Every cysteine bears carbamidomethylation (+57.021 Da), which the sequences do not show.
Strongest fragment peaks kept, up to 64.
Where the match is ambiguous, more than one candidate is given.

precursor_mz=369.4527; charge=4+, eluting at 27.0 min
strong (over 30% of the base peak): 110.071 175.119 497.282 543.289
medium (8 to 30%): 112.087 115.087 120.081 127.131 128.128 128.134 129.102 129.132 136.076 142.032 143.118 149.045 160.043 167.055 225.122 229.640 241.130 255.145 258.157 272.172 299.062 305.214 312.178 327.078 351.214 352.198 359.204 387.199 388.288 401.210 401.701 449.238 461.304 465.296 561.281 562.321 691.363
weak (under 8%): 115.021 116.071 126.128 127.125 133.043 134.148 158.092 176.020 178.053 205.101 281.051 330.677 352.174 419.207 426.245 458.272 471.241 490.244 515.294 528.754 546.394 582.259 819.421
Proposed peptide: TREVGIQEIHHR
Estimated confidence: 99%
Elemental formula: C62H103N23O19 | Calculated mass: 1473.7801 Da | Precursor error: +1.1 ppm | Explained intensity: 43% | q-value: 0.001 | From protein: Elongator complex protein 3 (Elp3, Q9CZX0) | Protein positions: 403-414 | Taxon: Mus musculus | Stretches of unproven order: T1-R2, V4-G5
Peak identities: 110.071 (Imm-H), 112.087 (Imm-R-NH3), 158.092 (y1-NH3), 175.119 (y1), 225.122 (y3^2), 241.130 (b2-NH3), 258.157 (b2), 312.178 (y2), 359.204 (a3), 387.199 (b3), 401.210 (y6-H2O^2), 401.701 (y6-NH3^2), 449.238 (y3), 515.294 (a5), 543.289 (b5), 562.321 (y4), 691.363 (y5), 819.421 (y6)

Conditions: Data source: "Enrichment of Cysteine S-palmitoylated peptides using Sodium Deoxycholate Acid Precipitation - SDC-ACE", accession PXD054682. Organisms in this study: Acyrthosiphon pisum and Mus musculus. Carbonate membrane enrichment, NEM blocking of free cysteines, Lys-C/trypsin digestion, TMTpro labelling, SDC acid precipitation, DTT de-palmitoylation and iodoacetamide alkylation, high-pH RP fractionation into 20 fractions; nanoLC C18, Orbitrap Exploris 480, HCD. Sample details: material: tissue membrane protein fraction (pooled TMT mix of six tissues); tmt channels: kidney, heart, brain, liver, brown adipose tissue, white adipose tissue (2 replicates each), tissue mixture; extract: SDC-ACE enriched de-palmitoylated peptides; method: TMTpro labelling, high pH RP fractionation, Orbitrap Exploris 480, HCD; fraction: high pH fraction 02. The peptides result from digestion with trypsin. Fragmentation = HCD.